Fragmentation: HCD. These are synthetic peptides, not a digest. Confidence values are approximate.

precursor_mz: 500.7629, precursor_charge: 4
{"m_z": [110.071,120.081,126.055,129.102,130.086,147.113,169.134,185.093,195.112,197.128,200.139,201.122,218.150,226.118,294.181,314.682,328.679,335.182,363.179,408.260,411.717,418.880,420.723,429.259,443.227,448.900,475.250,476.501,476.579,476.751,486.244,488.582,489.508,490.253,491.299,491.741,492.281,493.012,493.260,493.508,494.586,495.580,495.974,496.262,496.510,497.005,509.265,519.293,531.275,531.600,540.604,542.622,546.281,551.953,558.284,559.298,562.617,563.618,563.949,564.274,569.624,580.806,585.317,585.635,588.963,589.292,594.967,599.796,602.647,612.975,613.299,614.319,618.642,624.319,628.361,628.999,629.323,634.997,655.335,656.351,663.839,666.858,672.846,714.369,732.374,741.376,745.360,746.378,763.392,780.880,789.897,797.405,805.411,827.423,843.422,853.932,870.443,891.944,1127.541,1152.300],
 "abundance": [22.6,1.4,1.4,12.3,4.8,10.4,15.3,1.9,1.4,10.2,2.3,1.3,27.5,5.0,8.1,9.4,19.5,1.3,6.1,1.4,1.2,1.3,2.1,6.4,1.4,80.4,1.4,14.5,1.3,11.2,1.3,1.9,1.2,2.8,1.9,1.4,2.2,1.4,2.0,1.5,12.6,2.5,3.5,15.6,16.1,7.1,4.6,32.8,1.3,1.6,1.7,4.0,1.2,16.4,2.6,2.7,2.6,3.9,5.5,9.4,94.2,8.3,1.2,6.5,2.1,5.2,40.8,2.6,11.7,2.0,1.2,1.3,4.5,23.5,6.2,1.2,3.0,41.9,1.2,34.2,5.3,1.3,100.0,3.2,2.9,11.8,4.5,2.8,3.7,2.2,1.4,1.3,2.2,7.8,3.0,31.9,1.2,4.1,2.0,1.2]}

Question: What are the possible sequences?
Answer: PPVPQHPSGNSRSALQEAK - confident

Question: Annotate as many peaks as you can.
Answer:
110.07  imm H
129.10  y1-18
130.09  y1-17
147.11  y1
169.13  PV-28 internal
185.09  PS internal
195.11  b2
197.13  PV internal
200.14  y2-18
201.12  y2-17
218.15  y2
226.12  PQ internal
294.18  b3
328.68  b6^2+
363.18  PQH internal
411.72  b8-18^2+
418.88  b12^3+
420.72  b8^2+
448.90  y13^3+
475.25  y4
476.50  y18^4+
476.75  y18^4+ isotope
491.30  a5
494.59  y14^3+
496.26  parent-18^4+
496.51  parent-17^4+
509.27  b15^3+
519.29  b5
551.95  b16^3+
559.30  PVPQH internal
569.62  y16^3+
580.81  y11^2+
594.97  b17^3+
602.65  y17^3+
618.64  b18^3+
624.32  y12^2+
635.00  y18^3+
656.35  b6
663.84  y13-18^2+
672.85  y13^2+
732.37  y14-18^2+
741.38  y14^2+
763.39  b15^2+
805.41  y15^2+
827.42  b16^2+
853.93  y16^2+
891.94  b17^2+